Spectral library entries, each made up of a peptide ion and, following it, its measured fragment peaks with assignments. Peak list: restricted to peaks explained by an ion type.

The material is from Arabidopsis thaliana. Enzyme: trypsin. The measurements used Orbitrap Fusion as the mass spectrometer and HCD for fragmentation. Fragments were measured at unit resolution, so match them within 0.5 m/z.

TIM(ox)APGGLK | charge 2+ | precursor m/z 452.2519
689.36|999 = y7
471.28|873 = y5
690.46|384 = y7 iso1
542.38|311 = y6
215.05|258 = b2
362.16|86 = b3
260.24|47 = y2
672.34|47 = y7-NH3
374.31|31 = y4
673.39|25 = y7-NH3 iso1
How sure: high

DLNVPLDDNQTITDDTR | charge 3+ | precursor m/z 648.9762
343.17|999 = b3
821.31|846 = y7
201.12|753 = a2
229.07|712 = b2
607.31|658 = y5
720.37|644 = y6
276.31|449 = y2
721.49|338 = y6 iso1
822.17|264 = y7 iso1
752.30|173 = y13++
326.13|160 = b3-NH3
590.24|114 = y5-NH3 or y10++
211.18|95 = b2-H2O
391.17|85 = y3
How sure: high

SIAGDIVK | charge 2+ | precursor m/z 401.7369
602.36|999 = y6
329.18|492 = b4
244.12|448 = a3
603.42|392 = y6 iso1
246.23|338 = y2
201.07|248 = b2
531.29|133 = y5
359.28|106 = y3
456.27|96 = y4-H2O
228.17|49 = y2-H2O
474.24|33 = y4
457.43|29 = y4-H2O iso1
360.23|28 = y3 iso1
475.20|13 = y4 iso1
How sure: high

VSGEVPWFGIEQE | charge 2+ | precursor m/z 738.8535
373.17|999 = b4
1005.57|478 = y8
355.19|435 = b4-H2O
1006.68|345 = y8 iso1
472.21|331 = b5
276.12|290 = y2
345.26|253 = a4
575.23|234 = y5
374.20|185 = b4 iso1
722.39|176 = y6
444.28|159 = a5
387.21|145 = y3-H2O
226.10|140 = b3-H2O
569.22|130 = b6
405.20|126 = y3
How sure: high